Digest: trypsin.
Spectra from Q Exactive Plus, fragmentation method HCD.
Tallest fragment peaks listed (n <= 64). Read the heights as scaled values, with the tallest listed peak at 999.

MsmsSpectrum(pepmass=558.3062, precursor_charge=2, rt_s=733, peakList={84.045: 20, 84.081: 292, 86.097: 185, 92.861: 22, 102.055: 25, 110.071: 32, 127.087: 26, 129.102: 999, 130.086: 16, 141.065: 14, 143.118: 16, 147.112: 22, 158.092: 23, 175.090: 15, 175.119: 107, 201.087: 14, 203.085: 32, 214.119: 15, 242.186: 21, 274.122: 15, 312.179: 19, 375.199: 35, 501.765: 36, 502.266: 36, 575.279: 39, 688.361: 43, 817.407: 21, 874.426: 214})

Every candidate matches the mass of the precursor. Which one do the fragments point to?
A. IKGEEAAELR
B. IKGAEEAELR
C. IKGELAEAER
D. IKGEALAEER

Choose C, IKGELAEAER.

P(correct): 99%
Fragment ions: 175.119 is y1, 375.199 is y3, 575.279 is y5, 688.361 is y6, 817.407 is y7, 874.426 is y8, 501.765 is y9(2+), 242.186 is b2, 158.092 is y1-17, 84.045 is Imm-E-18, 84.081 is Imm-K-17, 86.097 is Imm-L/I, 102.055 is Imm-E, 502.266 is y9(2+)+i